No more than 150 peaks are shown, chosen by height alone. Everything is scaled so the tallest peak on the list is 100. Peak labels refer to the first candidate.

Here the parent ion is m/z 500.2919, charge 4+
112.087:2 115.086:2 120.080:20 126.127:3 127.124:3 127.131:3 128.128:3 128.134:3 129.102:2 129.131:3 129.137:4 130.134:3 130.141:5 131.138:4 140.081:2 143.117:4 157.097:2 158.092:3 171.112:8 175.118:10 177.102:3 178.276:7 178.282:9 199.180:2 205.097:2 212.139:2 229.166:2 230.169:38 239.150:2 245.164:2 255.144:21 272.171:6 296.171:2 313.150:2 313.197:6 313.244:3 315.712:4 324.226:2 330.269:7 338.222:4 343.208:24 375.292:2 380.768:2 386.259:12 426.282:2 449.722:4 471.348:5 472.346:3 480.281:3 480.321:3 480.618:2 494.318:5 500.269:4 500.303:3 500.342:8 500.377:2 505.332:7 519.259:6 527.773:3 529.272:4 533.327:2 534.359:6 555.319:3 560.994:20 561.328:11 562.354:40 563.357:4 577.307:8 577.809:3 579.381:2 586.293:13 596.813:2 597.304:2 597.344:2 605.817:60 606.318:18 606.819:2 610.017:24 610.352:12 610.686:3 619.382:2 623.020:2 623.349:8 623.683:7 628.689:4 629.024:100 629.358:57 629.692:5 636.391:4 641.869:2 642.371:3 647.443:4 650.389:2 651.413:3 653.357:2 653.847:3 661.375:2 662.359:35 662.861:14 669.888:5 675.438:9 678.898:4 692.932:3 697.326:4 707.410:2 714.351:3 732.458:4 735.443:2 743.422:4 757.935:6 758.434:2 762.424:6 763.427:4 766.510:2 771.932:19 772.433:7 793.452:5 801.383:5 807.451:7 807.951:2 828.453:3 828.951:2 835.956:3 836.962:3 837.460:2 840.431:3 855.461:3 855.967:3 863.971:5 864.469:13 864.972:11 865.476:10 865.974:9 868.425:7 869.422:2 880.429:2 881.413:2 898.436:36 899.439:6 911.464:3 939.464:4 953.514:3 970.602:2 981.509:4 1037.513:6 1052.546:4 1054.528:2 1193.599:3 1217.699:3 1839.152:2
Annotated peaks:
y1 +R 175.118
y2 +P 272.171
y3 +A 343.208
y5 +GE 529.272
y6 +G 586.293
y7 +Q 714.351
y8 +S 801.383
y9 +P 898.436
y9++ 449.722
y10 +R 1054.528
y10++ 527.773
y11++ +V 577.307
y12++ +G 605.817
y13++ +L 662.359
y14+++ +K[+229.1629] 560.994
y15+++ +F 610.017
y16+++ +G 629.024
b2 +IG 171.112
b4 +FK[+229.1629] 675.438
b4++ 338.222
b12++ 735.443
y1-NH3 158.092
y2-NH3 255.144
y7-NH3 697.326
y9-H2O 880.429
y9-NH3 881.413
y10-NH3 1037.513
y10-NH3++ 519.259
y12-NH3 1193.599
y12-H2O++ 596.813
y12-NH3++ 597.304
y13-H2O++ 653.357
y13-NH3++ 653.847
a2 143.117
a4 647.443
internal GV-CO 129.102
internal GV 157.097
internal GF-CO 177.102
internal GF 205.097
internal PSQ 313.150
internal GVR 313.197
internal LGVR 426.282
internal K[+229.1629]L 471.348
internal FK[+229.1629] 505.332
internal GFK[+229.1629] 562.354
imm R-NH3 112.087
imm F 120.080
tag ion 230.169
reporter ion 126.127
reporter ion 127.124
reporter ion 127.131
reporter ion 128.128
reporter ion 128.134
reporter ion 129.131
reporter ion 129.137
reporter ion 130.134
reporter ion 130.141
reporter ion 131.138
y14+++ 13C 561.328
internal GFK[+229.1629] 13C 563.357
y11++ 13C 577.809
y12++ 13C 606.318
y12++ 13C2 606.819
y15+++ 13C 610.352
y15+++ 13C2 610.686
y16+++ 13C 629.358
y16+++ 13C2 629.692
y13++ 13C 662.861
y9 13C 899.439
Suggested sequence: IGFK[+229.1629]LGVRPSQGGEAPR
Assignment confidence: 0.99
Formula: C86[13C]4H149N26[15N]O24; Theoretical neutral mass: 1997.1373 Da; Precursor mass error: +0.6 ppm; Intensity explained: 69%; Observed mass: 1997.138 Da; Residues the ladder does not order: G13-E14

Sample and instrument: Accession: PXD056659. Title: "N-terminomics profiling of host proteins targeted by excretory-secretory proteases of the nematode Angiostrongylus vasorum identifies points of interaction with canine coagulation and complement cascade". Species in the dataset: Canis lupus familiaris and Angiostrongylus vasorum. Experimental condition: material: plasma (citrate); health: healthy; tmt channels: Angiostrongylus vasorum ESP-treated and PBS control, 5 dogs each; extract: post-polymer N-terminal peptides (TAILS). Cleavage enzyme: trypsin. Instrument and fragmentation method: Orbitrap Fusion Lumos, HCD.